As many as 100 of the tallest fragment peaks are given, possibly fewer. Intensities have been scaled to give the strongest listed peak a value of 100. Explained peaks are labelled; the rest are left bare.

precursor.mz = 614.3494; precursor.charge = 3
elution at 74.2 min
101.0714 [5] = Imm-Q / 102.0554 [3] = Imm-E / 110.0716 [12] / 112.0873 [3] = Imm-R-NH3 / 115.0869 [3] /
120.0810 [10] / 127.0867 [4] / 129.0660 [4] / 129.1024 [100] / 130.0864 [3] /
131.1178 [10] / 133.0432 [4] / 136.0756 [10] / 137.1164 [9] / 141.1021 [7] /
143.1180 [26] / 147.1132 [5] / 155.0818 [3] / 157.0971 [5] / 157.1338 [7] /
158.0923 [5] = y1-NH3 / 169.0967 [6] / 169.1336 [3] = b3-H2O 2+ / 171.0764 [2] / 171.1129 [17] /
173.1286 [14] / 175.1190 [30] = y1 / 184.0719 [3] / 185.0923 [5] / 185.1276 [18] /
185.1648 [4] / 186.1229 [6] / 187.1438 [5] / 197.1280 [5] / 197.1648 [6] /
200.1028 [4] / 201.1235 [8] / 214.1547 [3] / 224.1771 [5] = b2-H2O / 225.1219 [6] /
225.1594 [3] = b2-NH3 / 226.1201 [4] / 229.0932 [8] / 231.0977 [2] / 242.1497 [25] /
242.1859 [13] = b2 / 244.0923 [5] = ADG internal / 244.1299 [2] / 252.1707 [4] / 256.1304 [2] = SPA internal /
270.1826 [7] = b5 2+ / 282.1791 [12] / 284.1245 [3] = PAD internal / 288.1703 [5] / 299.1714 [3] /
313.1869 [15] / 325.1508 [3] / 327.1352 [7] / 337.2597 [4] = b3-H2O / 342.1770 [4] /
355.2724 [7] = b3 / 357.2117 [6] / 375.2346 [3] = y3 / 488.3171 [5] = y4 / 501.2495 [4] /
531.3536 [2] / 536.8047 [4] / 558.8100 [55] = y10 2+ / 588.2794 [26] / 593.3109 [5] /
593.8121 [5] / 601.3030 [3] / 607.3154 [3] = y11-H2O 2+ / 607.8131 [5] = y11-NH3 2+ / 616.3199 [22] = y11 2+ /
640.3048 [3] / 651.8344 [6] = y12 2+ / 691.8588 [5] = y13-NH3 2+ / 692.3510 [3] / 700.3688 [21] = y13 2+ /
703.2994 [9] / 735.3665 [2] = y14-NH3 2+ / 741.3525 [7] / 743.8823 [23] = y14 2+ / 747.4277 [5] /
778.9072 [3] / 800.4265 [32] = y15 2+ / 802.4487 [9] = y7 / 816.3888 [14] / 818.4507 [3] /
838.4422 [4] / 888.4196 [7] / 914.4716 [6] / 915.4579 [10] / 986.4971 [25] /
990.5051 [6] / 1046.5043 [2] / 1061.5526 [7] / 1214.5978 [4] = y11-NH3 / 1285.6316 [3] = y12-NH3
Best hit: LKLSPADGTRGQEITVR
Match confidence: very strong, 99%
PTMs: none
Error: +5.3 ppm
Share of listed intensity explained: 33%
Cleavages seen: 10 of 16
Protein match: Collagen alpha-1(XII) chain (COL12A1, Q99715)
Residues the ladder does not order: L1-K2, G8-R10, G11-E13, T15-V16

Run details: Derived from Homo sapiens. Recorded for this sample: material: breast tumour tissue (FFPE) spiked with super-SILAC mix. The proteins had been digested by trypsin. Fragmentation was carried out by HCD.